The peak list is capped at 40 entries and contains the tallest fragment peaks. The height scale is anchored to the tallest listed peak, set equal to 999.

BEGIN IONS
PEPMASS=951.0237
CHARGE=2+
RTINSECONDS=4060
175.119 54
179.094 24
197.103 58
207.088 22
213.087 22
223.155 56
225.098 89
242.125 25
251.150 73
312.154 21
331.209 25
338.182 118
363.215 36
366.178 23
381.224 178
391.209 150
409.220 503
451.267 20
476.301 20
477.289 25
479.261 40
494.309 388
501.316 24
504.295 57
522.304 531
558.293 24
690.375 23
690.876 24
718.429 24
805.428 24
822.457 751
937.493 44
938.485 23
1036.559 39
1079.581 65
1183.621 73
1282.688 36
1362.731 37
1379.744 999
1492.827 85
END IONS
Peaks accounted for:
y_1 +R	175.119
y_3 +GV	331.209
y_5 +GI	501.316
y_8 +PSH	822.457
y_9 +D	937.493
y_10 +V	1036.559
y_11 +F	1183.621
y_12 +V	1282.688
y_13 +P	1379.744
y_13^2	690.375
y_14 +L	1492.827
b_4	409.220
b_5 +L	522.304
b_7 +PV	718.429
b_10 +FVD	1079.581
y_8-NH3	805.428
b_4-H2O	391.209
b_5-H2O	504.295
a_4	381.224
a_5	494.309
int(SH-CO)	197.103
int(SH-H2O)	207.088
int(DP)	213.087
int(HL-CO)	223.155
int(SH)	225.098
int(HL)	251.150
int(VDP)	312.154
int(LSH)	338.182
int(LSHL)	451.267
int(PVFVD)	558.293
y_13^2 13C	690.876
Interpretation: ALSHLPVFVDPSHGIGVR
Conf.: 0.99
Alternative assignments: none
Precursor mass error: +0.5 ppm
Intensity explained: 95%
Backbone bonds with an ion: 10 of 17
Protein: Phospho-2-dehydro-3-deoxyheptonate aldolase (aroF, Q1CZH7)
Stretches of unproven order: A1-H4, P11-H13, G14-I15, G16-V17

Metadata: The sample was taken from Myxococcus xanthus DK 1622. Experimental condition: strain: DK1622 derivative. Proteins were subjected to digestion with trypsin. The measurements were made on Q Exactive.